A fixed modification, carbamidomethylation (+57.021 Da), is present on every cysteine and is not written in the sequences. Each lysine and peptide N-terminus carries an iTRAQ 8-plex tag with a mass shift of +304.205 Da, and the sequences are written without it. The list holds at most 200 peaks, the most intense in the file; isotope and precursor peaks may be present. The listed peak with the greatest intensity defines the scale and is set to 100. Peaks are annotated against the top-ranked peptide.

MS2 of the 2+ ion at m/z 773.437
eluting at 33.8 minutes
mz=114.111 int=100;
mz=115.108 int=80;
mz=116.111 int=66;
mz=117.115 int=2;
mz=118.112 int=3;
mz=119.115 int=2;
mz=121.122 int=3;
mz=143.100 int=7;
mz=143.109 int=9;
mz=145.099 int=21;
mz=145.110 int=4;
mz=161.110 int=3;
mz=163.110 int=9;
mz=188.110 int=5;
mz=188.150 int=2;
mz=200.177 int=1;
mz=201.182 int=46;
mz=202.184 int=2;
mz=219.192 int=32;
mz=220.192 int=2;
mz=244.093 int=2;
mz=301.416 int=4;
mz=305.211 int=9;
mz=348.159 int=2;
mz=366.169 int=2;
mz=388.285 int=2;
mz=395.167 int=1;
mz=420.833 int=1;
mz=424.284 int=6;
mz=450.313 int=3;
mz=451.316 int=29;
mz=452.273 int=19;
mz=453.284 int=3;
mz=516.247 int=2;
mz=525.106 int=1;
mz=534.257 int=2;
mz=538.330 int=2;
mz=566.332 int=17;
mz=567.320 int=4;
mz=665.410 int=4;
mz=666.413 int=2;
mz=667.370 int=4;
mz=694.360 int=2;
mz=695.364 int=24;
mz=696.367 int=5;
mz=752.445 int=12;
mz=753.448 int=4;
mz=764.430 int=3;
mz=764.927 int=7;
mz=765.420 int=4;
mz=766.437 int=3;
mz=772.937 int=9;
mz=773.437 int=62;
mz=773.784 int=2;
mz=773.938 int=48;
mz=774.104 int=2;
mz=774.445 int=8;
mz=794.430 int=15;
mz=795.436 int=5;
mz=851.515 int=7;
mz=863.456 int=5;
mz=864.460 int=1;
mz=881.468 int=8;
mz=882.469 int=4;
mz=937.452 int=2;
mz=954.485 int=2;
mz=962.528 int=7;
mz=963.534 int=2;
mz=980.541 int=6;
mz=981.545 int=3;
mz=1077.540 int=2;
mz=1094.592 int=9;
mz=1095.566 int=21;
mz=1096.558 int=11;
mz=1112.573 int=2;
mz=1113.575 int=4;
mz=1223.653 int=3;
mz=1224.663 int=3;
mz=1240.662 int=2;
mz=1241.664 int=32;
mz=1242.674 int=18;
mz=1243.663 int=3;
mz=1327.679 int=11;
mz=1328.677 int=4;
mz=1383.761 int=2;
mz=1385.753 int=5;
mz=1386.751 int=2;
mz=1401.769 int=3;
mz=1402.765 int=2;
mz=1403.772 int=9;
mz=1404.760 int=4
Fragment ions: y1 +K = 451.316, y3 +VD = 665.410, y4 +S = 752.445, y5 +V = 851.515, y7 +NE = 1094.592, b1 +F = 452.273, b2 +N = 566.332, b3 +E = 695.364, b4 +V = 794.430, b5 +S = 881.468, b6 +V = 980.541, b7 +D = 1095.566, b5-18 = 863.456, b6-18 = 962.528, b7-18 = 1077.540, a1 = 424.284, a2 = 538.330, a3 = 667.370, a4 = 766.437, parent-18^2+ = 764.430, parent-17^2+ = 764.927, parent^2+ = 773.437, internal-NE = 244.093, cleaved tag = 305.211, tag reporter = 114.111, tag reporter = 115.108, tag reporter = 116.111, tag reporter = 117.115, tag reporter = 118.112, tag reporter = 119.115, tag reporter = 121.122, y3 isotope = 666.413, b3 isotope = 696.367, y4 isotope = 753.448, parent^2+ isotope = 773.938, parent^2+ 2nd isotope = 774.445, b4 isotope = 795.436, b5-18 isotope = 864.460, b5 isotope = 882.469, b6-18 isotope = 963.534, b6 isotope = 981.545
Peptide matches: {"FNEVSVDK": 0.99}
Mods: only the fixed ones
Molecular formula: C55[13C]14H112N16[15N]2O21
Stretches of unproven order: none

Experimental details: The biological material was derived from Penaeus vannamei. Experimental condition: material: hepatopancreas; treatment: white spot syndrome virus infection; time: 12 h post infection. Digestion enzyme: trypsin. Acquired on Q Exactive HF.